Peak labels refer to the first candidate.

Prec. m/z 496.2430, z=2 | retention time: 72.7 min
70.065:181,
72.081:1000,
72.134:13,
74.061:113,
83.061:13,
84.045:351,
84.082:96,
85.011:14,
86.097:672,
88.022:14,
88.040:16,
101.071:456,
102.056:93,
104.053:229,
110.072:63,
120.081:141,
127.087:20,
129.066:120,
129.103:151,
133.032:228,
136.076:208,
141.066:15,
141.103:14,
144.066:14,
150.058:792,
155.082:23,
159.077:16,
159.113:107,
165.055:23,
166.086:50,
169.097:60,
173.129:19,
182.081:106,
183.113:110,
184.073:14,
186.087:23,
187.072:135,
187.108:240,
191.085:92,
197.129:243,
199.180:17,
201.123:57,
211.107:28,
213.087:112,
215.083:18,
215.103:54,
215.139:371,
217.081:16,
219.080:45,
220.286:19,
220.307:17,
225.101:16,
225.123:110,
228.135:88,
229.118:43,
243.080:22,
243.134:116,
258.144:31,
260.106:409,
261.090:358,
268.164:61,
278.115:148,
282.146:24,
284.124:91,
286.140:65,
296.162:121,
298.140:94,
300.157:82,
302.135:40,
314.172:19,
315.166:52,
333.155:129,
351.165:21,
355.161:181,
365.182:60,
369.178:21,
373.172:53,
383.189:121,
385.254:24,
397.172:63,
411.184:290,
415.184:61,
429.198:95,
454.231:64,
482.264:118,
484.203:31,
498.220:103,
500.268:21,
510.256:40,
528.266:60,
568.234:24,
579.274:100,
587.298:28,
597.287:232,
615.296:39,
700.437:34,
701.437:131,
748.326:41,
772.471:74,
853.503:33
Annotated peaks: 150.06 y1 +M | 278.12 y2 +Q | 243.13 b2 +EI | 314.17 b3 +A | 429.20 b4 +D | 528.27 b5 +V | 615.30 b6 +S | 260.11 y2-H2O | 261.09 y2-NH3 | 225.12 b2-H2O | 296.16 b3-H2O | 411.18 b4-H2O | 510.26 b5-H2O | 597.29 b6-H2O | 102.06 a1 | 215.14 a2 | 500.27 a5 | 159.08 int. AD-CO | 159.11 int. VS-CO | 169.10 int. VS-H2O | 187.07 int. AD | 187.11 int. VS | 215.10 int. DV | 228.14 int. VQ | 284.12 int. DVS-H2O | 286.14 int. ADV | 300.16 int. IAD | 302.14 int. DVS | 315.17 int. SVQ | 373.17 int. ADVS | 72.08 immonium V | 84.05 immonium E-H2O | 86.10 immonium L/I | 88.04 immonium D | 101.07 immonium Q | 104.05 immonium M
Candidate sequences: {"EIADVSVQM": 0.99}
Theoretical neutral mass: 990.4692 Da; Error: +2.3 ppm; Explained intensity: 63%; Cleavages seen: 7 of 8; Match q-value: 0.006; Taxon: Homo sapiens; Order not shown by the fragments: E1-I2

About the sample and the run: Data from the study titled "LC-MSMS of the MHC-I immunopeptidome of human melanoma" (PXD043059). Species sampled: Homo sapiens. The analysis was done without digesting the sample with a protease. The instrument was orbitrap.